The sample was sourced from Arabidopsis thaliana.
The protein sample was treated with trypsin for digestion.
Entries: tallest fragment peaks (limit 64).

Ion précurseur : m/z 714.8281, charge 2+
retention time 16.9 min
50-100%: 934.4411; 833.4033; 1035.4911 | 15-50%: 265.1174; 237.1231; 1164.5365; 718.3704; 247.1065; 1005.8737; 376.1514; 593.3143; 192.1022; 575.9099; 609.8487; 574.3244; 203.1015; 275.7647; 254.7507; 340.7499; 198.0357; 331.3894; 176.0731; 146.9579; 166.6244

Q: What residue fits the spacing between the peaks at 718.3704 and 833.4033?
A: Gap 115.0329: aspartate (D), residue mass 115.0269.

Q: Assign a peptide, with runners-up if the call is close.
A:
1. YTETTDGSNIEAK	99%

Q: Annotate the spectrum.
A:
574.3244,y5
718.3704,y7
833.4033,y8
934.4411,y9
1035.4911,y10
1164.5365,y11
265.1174,b2
247.1065,b2-H2O
376.1514,b3-H2O
237.1231,a2
203.1015,internal-TT

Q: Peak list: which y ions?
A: y5, y7, y8, y9, y10 and y11.